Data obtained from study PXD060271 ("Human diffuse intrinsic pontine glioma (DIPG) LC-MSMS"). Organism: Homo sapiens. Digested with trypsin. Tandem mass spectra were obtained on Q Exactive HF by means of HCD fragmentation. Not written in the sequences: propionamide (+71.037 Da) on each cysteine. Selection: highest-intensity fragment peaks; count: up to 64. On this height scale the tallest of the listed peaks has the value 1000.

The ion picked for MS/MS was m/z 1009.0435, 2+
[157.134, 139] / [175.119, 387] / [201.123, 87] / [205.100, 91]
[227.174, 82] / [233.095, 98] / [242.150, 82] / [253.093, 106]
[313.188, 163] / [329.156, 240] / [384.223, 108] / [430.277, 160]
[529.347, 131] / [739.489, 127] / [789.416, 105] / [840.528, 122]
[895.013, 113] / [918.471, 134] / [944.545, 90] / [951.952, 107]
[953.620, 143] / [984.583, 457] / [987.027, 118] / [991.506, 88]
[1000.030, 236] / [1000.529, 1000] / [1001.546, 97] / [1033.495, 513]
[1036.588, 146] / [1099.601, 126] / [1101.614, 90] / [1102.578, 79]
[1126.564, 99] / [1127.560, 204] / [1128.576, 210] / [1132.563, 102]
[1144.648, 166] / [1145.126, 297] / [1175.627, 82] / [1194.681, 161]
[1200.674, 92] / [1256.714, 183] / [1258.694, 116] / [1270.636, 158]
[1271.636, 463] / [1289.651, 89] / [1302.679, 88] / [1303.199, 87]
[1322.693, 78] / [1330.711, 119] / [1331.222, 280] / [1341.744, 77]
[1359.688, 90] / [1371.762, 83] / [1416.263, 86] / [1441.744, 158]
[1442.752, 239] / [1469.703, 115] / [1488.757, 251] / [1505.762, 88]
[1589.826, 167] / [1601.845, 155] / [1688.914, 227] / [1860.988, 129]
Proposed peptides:
1. RGDVTFLEDVLNEIQLR | 99%
Molecular formula: C88H145N25O29; Precursor mass error: +4.2 ppm; Protein: Probable arginine--tRNA ligase, mitochondrial (RARS2, Q5T160); Observed mass: 2016.072 Da; Residues whose order the peaks leave open: G2-D3, T5-F6, L11-N12, Q15-L16
Assignments: 175.119 (y1), 201.123 (VT internal), 242.150 (IQ internal), 329.156 (b3), 529.347 (y4), 789.416 (b7), 918.471 (b8), 984.583 (y8), 1000.030 (p-H2O 2+), 1000.529 (p-NH3 2+), 1033.495 (b9), 1099.601 (y9), 1132.563 (b10), 1341.744 (y11), 1359.688 (b12), 1488.757 (b13), 1589.826 (y13), 1601.845 (b14), 1688.914 (y14), 1860.988 (y16)